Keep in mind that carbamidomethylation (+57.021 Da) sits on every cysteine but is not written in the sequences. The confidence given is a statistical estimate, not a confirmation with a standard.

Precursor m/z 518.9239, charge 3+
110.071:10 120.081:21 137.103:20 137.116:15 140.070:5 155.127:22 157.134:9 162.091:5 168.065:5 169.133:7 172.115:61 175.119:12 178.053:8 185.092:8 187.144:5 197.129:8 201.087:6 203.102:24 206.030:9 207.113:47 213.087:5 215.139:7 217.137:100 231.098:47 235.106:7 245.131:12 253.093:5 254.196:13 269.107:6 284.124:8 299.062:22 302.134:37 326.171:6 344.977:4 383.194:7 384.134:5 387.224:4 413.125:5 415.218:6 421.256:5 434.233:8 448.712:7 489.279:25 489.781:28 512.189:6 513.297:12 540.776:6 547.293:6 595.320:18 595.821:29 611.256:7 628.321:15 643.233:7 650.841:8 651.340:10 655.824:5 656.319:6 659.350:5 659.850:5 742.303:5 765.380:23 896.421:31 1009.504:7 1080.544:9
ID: MLTEAIMHDCVVK(+8.01), confident
Modifications: a heavy SILAC label on K13; Elemental formula: C59[13C]6H111N15[15N]2O20S3; Monoisotopic mass: 1553.7495 Da; Intensity explained: 40%
Explained peaks: 155.13 [y1], 254.20 [y2], 513.30 [y4], 628.32 [y5], 765.38 [y6], 383.19 [y6^2], 896.42 [y7], 448.71 [y7^2], 1009.50 [y8], 1080.54 [y9], 540.78 [y9^2], 655.82 [y11^2], 245.13 [b2], 659.35 [b6], 137.12 [y1-H2O], 217.14 [a2], 284.12 [int. TEA-H2O], 302.13 [int. TEA], 384.13 [int. MHD], 413.13 [int. HDC], 415.22 [int. LTEA], 512.19 [int. HDCV], 110.07 [H immonium]

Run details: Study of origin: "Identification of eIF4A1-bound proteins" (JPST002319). Sample: Homo sapiens. The sample: strain: HEK293; material: cells; extract: streptavidin pulldown; silac mix: light naive cells vs heavy SBP-tagged eIF4A1-expressing cells. The protease used was trypsin. MS instrument: Q Exactive.